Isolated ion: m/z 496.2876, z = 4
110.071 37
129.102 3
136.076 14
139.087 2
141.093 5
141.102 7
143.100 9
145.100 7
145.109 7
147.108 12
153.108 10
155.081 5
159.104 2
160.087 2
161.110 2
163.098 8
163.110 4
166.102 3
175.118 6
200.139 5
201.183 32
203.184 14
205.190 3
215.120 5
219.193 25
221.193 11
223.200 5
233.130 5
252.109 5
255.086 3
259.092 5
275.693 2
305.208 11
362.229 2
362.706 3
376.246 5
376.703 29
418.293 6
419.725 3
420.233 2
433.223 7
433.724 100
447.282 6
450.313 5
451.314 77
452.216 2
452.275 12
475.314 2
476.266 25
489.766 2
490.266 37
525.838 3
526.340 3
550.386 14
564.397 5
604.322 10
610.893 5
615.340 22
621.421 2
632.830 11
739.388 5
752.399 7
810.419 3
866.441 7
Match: (+304.21)-FYHNIIDGPAVK(+304.21) [0.99]
Molecular formula: C79[13C]14H144N22[15N]2O23
Intensity explained: 56%
Bond coverage: 10 of 11
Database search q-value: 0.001
Precursor neutral mass: 1981.121 Da
Order taken from the database: I6-D7
Peak assignments: {"immonium H": 110.071, "immonium Y": 136.076, "internal GP": 155.081, "internal HN": 252.109, "y2++": 275.693, "b3++": 376.703, "b4++": 433.724, "y1": 451.314, "b1": 452.275, "b5++": 490.266, "y2": 550.386, "b7++": 604.322, "b2": 615.340, "y3": 621.421, "b8++": 632.830, "b3": 752.399, "b4": 866.441}

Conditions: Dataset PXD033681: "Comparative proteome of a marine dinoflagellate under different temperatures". Sample: Prorocentrum donghaiense. The digestion used trypsin. The mass spectrometer used was Q Exactive, with HCD as the fragmentation method.